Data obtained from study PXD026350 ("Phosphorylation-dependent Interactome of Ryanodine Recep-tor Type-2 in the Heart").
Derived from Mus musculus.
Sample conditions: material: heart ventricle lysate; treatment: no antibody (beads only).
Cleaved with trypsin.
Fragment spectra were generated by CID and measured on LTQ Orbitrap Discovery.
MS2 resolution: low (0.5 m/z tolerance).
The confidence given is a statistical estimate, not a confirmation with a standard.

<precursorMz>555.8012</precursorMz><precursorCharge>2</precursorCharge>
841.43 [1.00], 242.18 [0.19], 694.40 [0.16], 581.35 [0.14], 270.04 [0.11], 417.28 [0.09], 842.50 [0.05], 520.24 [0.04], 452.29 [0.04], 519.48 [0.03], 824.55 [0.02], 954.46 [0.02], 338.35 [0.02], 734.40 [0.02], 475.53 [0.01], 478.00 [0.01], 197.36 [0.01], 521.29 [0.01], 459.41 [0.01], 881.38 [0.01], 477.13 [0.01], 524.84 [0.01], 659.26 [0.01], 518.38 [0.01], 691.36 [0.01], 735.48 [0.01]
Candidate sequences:
#1 (+57.02)-VIFLENYR [moderate, 80%]
Neutral mass: 1109.588 Da
Peak labels: a2 (242.18), b2 (270.04), b3 (417.28), y3 (452.29), y4 (581.35), y5 (694.40), y6-NH3 (824.55), y6 (841.43), y6 isotope (842.50), y7 (954.46)